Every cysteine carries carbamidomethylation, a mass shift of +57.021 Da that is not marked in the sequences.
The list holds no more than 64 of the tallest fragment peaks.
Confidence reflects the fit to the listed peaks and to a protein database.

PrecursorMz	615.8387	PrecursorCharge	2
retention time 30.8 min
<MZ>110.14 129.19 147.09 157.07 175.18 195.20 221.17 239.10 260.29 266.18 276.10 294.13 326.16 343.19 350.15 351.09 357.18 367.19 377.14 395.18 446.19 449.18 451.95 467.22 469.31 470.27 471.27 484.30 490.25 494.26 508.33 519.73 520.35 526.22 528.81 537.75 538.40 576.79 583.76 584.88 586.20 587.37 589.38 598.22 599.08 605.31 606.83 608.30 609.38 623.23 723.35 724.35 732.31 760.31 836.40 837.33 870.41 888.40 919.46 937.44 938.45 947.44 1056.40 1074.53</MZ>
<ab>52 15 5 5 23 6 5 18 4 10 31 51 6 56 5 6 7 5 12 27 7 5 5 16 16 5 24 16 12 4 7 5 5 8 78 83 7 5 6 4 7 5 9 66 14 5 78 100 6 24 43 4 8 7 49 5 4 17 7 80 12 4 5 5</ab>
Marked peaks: 110.14: imm H | 129.19: a2 | 175.18: y1 | 266.18: a3 | 276.10: b3-H2O | 294.13: b3 | 326.16: y3-NH3 | 343.19: y3 | 367.19: a4 | 377.14: b4-H2O | 395.18: b4 | 469.31: y8++ | 471.27: y4 | 490.25: b5-H2O | 508.33: b5 | 528.81: b10++ or y9-H2O++ | 537.75: y9++ | 605.31: b6-H2O | 606.83: precursor-H2O++ | 608.30: y5 | 609.38: y5 iso1 | 623.23: b6 | 723.35: y6 | 724.35: y6 iso1 | 732.31: a7 | 760.31: b7 | 836.40: y7 | 837.33: y7 iso1 | 870.41: b8-H2O | 888.40: b8 | 919.46: y8-H2O | 937.44: y8 | 938.45: y8 iso1 | 1074.53: y9
Sequences that fit:
1. GVHTLDHKPAR (high)
Modified residues: none | Elemental formula: C53H87N19O15 | Precursor mass error: -0.0 ppm | Bond coverage: 8 of 10 | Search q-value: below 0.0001 | Neutral mass: 1229.663 Da | Stretches of unproven order: G1-V2, P9-A10

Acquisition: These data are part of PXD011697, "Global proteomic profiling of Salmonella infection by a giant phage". The sample was prepared from Salmonella phage SPN3US. Recorded for this sample: material: cells; medium: M9CA medium with glucose. Enzyme used for proteolysis: trypsin. Note that the instrument was Orbitrap Fusion Lumos. Low-resolution MS/MS; allow 0.5 m/z on fragment masses.